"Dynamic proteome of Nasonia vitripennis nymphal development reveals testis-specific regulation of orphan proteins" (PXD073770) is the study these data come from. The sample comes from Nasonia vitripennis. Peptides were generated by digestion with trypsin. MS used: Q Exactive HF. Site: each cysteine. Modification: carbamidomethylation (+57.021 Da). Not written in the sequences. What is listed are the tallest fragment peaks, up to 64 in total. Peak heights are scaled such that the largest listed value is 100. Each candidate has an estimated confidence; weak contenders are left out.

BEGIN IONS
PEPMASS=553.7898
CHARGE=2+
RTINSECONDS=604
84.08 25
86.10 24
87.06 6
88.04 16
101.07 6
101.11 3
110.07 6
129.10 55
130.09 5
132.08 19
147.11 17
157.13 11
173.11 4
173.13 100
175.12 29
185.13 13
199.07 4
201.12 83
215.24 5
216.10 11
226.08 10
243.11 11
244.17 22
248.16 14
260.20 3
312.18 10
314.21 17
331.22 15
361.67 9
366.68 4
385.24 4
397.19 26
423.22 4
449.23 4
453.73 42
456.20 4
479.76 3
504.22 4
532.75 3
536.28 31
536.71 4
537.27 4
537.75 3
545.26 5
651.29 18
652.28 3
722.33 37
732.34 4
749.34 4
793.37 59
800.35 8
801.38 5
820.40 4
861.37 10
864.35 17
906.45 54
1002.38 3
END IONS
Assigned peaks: {"immonium L/I": 86.10, "immonium D": 88.04, "immonium H": 110.07, "int. LA-CO": 157.13, "a2": 173.13, "y1": 175.12, "int. LA": 185.13, "b2": 201.12, "y2": 312.18, "b3": 314.21, "y6++": 361.67, "b4": 385.24, "y7++": 397.19, "y3": 449.23, "y8++": 453.73, "y5": 651.29, "y6": 722.33, "y7": 793.37, "y8": 906.45}
Possible peptides: {"TVLAADSHHR": "99%"}
Molecular formula: C46H75N17O15
Mass error: +2.0 ppm
Explained intensity: 61%
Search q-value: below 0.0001
Protein: CTLH domain-containing protein (A0A7M7Q1A2)
Taxon: Nasonia vitripennis
Measured neutral mass: 1105.565 Da
Order not shown by the fragments: T1-V2, D6-S7